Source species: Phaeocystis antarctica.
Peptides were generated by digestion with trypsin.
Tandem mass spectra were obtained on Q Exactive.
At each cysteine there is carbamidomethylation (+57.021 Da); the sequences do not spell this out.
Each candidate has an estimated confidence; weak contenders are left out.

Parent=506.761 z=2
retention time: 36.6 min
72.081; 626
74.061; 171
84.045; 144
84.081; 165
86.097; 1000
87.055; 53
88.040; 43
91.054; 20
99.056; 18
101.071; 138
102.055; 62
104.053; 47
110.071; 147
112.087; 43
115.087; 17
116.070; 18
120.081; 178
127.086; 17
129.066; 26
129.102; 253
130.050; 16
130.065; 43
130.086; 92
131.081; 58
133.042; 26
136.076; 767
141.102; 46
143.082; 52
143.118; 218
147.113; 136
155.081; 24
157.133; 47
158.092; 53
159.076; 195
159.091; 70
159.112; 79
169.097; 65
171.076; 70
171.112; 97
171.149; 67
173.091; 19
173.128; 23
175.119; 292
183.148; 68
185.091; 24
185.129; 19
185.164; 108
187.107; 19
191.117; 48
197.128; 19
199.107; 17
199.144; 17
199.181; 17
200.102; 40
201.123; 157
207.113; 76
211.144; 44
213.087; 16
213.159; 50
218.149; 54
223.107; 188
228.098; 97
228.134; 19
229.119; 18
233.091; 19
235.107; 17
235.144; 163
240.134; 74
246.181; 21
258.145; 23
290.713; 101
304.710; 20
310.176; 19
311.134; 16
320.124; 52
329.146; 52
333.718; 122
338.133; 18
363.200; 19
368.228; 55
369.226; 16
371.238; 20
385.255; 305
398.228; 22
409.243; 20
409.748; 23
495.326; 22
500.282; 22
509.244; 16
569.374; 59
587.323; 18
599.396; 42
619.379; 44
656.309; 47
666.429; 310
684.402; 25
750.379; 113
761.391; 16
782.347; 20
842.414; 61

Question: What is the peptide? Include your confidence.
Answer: AVSVFYGNR
Confidence in the match: fairly confident

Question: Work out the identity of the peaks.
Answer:
72.081 Imm-V
87.055 Imm-N
112.087 Imm-R-NH3
120.081 Imm-F
136.076 Imm-Y
143.118 a2
158.092 y1-NH3
171.112 b2
175.119 y1
240.134 b3-H2O
258.145 b3
509.244 y4
656.309 y5
842.414 y7

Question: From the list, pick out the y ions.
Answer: y1, y4, y5 and y7.

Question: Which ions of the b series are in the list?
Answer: b2 and b3.

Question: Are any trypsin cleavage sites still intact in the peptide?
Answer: Missed sites: 0.

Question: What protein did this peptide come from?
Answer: Mitochondrial import receptor subunit TOM70 (PANT1444_LOCUS4112, A0A7S0E8Y1), residues 127 to 135.